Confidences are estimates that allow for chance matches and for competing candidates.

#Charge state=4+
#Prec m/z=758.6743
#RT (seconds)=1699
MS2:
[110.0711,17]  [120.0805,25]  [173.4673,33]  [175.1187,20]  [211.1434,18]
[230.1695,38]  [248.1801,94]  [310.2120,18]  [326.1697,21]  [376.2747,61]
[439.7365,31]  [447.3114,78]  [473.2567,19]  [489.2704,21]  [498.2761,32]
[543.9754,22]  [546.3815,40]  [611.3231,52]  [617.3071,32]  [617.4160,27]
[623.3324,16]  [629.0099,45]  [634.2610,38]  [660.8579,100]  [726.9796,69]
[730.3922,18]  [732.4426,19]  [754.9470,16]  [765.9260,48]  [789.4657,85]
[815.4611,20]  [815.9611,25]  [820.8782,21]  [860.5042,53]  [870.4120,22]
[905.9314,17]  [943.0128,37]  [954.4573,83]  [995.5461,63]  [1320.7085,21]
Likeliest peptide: [TMT6plex]-GH[Carbamidomethyl]QVSTVPEVPLVVDSAAVAGDAVAK[TMT6plex]
Posterior probability: 0.35
Measured neutral mass: 3030.668 Da
Annotation: y1+ 376.2747; y2+ 447.3114; y3+ 546.3815; y4+ 617.4160; y5+ 732.4426; y6+ 789.4657; y7+ 860.5042; b7+ 995.5461; b7++ 498.2761; b9++ 611.3231; b10+ 1320.7085; b10++ 660.8579; b12++ 765.9260; b13++ 815.4611; b6-H2O++ 439.7365; b7-H2O++ 489.2704; int PL 211.1434; int VPL 310.2120; int VPE 326.1697; immonium H 110.0711; tag ion 230.1695; b13++ 13C 815.9611

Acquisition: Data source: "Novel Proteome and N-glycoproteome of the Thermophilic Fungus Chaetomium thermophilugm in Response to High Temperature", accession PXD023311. Derived from Thermochaetoides thermophila. Experimental condition: strain: CGMCC 3.17990; material: mycelium; medium: CCM medium; time: 3 days growth; temperature: 30, 50 and 55 °C mixed in one TMT set; fraction: 17. Enzymatic digestion was performed using trypsin. Fragmentation was carried out by HCD, with Q Exactive Plus as the instrument.